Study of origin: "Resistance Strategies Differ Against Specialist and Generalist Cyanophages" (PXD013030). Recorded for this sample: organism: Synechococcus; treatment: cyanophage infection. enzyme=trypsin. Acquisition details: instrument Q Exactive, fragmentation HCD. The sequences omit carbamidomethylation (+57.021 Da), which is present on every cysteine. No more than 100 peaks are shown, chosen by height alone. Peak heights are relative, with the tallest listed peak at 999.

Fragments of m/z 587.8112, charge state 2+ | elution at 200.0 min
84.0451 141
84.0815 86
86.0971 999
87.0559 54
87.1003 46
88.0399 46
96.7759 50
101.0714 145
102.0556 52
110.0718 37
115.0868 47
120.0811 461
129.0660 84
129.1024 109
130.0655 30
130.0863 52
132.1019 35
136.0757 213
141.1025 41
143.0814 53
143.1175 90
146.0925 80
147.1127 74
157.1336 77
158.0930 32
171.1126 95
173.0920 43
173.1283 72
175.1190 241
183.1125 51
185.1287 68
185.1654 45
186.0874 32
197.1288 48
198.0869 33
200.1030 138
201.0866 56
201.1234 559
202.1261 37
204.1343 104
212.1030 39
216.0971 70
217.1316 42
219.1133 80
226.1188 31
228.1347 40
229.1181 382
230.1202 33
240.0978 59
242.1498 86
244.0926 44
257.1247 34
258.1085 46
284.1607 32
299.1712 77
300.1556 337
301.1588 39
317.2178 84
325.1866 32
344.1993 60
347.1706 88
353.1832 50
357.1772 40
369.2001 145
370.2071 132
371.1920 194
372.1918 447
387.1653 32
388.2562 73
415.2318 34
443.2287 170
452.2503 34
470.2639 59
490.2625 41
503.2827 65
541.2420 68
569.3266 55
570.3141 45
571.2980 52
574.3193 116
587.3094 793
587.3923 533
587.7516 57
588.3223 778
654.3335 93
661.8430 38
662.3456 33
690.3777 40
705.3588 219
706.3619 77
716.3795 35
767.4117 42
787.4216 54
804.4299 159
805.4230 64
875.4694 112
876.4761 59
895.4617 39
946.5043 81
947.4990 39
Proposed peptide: no peptide assigned
Observed mass: 1173.608 Da